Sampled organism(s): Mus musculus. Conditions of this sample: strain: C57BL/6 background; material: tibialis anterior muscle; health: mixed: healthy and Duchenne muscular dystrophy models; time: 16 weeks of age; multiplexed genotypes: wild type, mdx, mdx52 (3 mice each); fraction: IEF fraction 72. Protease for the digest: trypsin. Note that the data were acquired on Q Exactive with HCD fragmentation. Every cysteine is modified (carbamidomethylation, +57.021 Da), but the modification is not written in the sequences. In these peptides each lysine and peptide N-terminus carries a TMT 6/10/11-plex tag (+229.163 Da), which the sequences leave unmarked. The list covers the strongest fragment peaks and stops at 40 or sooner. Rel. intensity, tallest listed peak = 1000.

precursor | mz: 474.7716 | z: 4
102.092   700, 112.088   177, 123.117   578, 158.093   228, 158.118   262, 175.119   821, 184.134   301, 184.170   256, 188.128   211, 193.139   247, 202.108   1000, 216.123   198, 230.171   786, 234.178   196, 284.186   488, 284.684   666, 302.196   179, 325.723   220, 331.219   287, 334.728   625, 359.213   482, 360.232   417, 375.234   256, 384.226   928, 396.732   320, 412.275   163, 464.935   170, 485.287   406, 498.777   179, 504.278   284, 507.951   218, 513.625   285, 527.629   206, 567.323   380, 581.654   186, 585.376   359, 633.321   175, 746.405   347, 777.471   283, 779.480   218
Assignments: 175.119 y1; 375.234 y3; 504.278 y4; 633.321 y5; 746.405 y6; 359.213 b1; 384.226 b5+++; 464.935 b7+++; 507.951 b8+++; 158.093 y1-NH3; 567.323 b5-NH3++; 331.219 a1; 112.088 immonium R-NH3; 230.171 cleaved tag
Suggested sequence: EYRKDLEESIR
Posterior probability: 99%
Not ruled out: n/a
Formula: C77[13C]8H140N20[15N]2O26
Calculated mass: 1895.0518 Da
Error: +2.9 ppm
Share of listed intensity explained: 38%
Bond coverage: 6 of 10
Residues whose order the peaks leave open: Y2-D5, S9-I10